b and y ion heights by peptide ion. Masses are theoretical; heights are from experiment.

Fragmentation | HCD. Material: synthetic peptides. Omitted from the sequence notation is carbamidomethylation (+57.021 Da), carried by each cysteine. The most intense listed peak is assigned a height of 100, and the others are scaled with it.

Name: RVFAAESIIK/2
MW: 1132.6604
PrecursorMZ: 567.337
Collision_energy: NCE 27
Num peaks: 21
147.11 71 y1+
256.18 1 b2+
260.20 63 y2+
337.68 3 b6++
373.28 4 y3+
381.20 15 b7++
403.25 1 b3+
437.74 5 b8++
460.31 21 y4+
474.28 3 b4+
494.28 3 b9++
545.32 6 b5+
589.36 2 y5+
660.39 1 y6+
674.36 28 b6+
731.43 2 y7+
761.39 47 b7+
874.48 100 b8+
878.50 2 y8+
977.57 4 y9+
987.56 58 b9+

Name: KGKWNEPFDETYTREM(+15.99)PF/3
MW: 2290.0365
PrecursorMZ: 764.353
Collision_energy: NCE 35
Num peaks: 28
166.09 10 y1+
186.12 10 b2+
263.14 100 y2+
314.22 12 b3+
372.20 5 b6++
410.17 2 y3+
420.72 10 b7++
494.26 6 b8++
500.30 4 b4+
551.77 15 b9++
614.34 6 b5+
616.29 7 b10++
666.81 2 b11++
695.32 7 y5+
743.38 31 b6+
748.35 2 b12++
796.37 18 y6+
840.44 2 b7+
876.92 1 b14++
941.44 6 b15++
959.43 15 y7+
987.50 4 b8+
1014.96 6 b16++
1060.48 9 y8+
1102.53 5 b9+
1189.52 5 y9+
1231.57 3 b10+
1304.55 3 y10+

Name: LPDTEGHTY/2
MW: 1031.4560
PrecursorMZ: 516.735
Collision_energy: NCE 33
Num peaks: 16
182.08 16 y1+
211.14 8 b2+
239.11 2 y4++
283.13 20 y2+
326.17 3 b3+
375.67 5 b7++
420.19 9 y3+
426.20 3 b8++
460.19 100 y8++
477.21 12 y4+
606.25 8 y5+
707.30 26 y6+
750.34 4 b7+
822.33 47 y7+
851.39 1 b8+
919.38 36 y8+

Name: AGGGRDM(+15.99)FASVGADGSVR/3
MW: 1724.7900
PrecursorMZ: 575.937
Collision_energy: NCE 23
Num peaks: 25
129.07 2 b2+
175.12 1 y1+
331.17 2 y7++
380.70 9 y8++
404.67 9 b8++
418.24 10 y4+
424.22 4 y9++
440.19 21 b9++
483.71 19 b10++
514.24 2 b6+
533.27 22 y5+
561.75 10 b12++
597.27 3 b13++
604.30 19 y6+
654.79 3 b14++
661.33 100 y7+
760.39 13 y8+
799.37 4 y16++
808.34 6 b8+
827.88 2 y17++
847.43 29 y9+
879.38 12 b9+
918.46 2 y10+
966.41 13 b10+
1065.48 2 b11+

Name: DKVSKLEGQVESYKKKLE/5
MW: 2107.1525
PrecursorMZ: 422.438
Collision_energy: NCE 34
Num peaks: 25
148.06 45 y1+
244.13 33 b2+
261.14 21 y2+
279.67 1 b5++
299.18 5 y7+++
323.22 11 y5++
342.19 1 y8+++
343.20 25 b3+
389.24 18 y3+
400.73 9 b7++
404.75 18 y6++
429.24 22 b8++
448.27 100 y7++
493.27 11 b9++
512.79 72 y8++
517.33 22 y4+
542.80 3 b10++
558.32 9 b5+
562.32 25 y9++
645.43 18 y5+
671.41 3 b6+
800.45 3 b7+
808.49 3 y6+
895.52 3 y7+
985.53 3 b9+

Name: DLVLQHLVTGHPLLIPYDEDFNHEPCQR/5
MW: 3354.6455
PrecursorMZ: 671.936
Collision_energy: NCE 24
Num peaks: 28
175.12 5 y1+
229.12 59 b2+
328.19 11 b3+
413.68 2 y6++
544.24 5 y8++
560.26 15 y4+
569.33 9 b5+
569.57 47 y13+++
601.75 9 y9++
607.34 3 b11++
666.28 15 y10++
689.30 6 y5+
712.41 10 b13++
715.00 20 y17+++
723.79 32 y11++
768.95 52 b14++
805.32 14 y12++
813.38 3 y20+++
819.47 6 b7+
825.49 51 b15++
846.40 11 y21+++
853.85 100 y13++
884.10 7 y22+++
910.39 6 y14++
929.78 14 y23+++
966.93 11 y15++
1072.00 5 y17++
1213.67 3 b11+

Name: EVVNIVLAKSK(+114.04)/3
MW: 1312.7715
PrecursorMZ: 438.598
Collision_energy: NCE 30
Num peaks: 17
229.12 17 b2+
261.16 8 y1+
328.19 4 b3+
330.71 5 y5++
348.19 34 y2+
380.24 3 y6++
436.78 4 y7++
442.23 22 b4+
476.28 31 y3+
527.32 7 b10++
547.32 62 y4+
555.31 20 b5+
654.38 2 b6+
660.40 100 y5+
759.47 45 y6+
872.56 9 y7+
986.60 1 y8+

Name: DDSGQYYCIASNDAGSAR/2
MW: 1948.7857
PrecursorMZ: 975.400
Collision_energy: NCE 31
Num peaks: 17
175.12 13 y1+
231.06 10 b2+
318.09 12 b3+
375.11 4 b4+
390.21 12 y4+
461.25 44 y5+
503.17 20 b5+
576.27 14 y6+
666.24 24 b6+
690.32 14 y7+
777.35 62 y8+
829.30 4 b7+
848.39 100 y9+
961.47 40 y10+
1121.50 83 y11+
1284.56 87 y12+
1447.63 51 y13+

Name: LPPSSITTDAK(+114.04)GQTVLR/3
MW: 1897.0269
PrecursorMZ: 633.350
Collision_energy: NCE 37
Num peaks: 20
175.12 33 y1+
211.14 15 b2+
288.20 21 y2+
387.27 5 y3+
458.27 7 y7++
482.26 12 b5+
488.32 22 y4+
616.38 11 y5+
652.35 8 y11++
673.40 100 y6+
844.45 6 y15++
892.98 4 y16++
915.54 17 y7+
986.57 25 y8+
1101.60 14 y9+
1202.65 18 y10+
1303.70 29 y11+
1416.78 3 y12+
1503.81 3 y13+
1590.84 4 y14+

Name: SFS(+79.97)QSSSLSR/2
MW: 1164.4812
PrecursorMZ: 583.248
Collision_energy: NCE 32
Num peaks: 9
175.12 13 y1+
235.11 5 b2+
262.15 14 y2+
375.24 8 y3+
402.11 3 b3+
462.27 18 y4+
549.30 41 y5+
636.33 100 y6+
764.39 46 y7+

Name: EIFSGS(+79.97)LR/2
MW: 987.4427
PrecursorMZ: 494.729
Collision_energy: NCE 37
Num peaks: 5
175.12 100 y1+
243.13 28 b2+
288.20 42 y2+
599.25 35 y5+
746.32 14 y6+

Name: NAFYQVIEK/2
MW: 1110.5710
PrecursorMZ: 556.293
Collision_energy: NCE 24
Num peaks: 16
147.11 6 y1+
186.09 48 b2+
276.16 8 y2+
333.16 43 b3+
389.24 9 y3+
390.22 3 y6++
463.75 15 y7++
488.31 9 y4+
496.22 3 b4+
499.27 7 y8++
616.37 24 y5+
723.35 2 b6+
779.43 81 y6+
836.43 1 b7+
926.50 100 y7+
997.54 6 y8+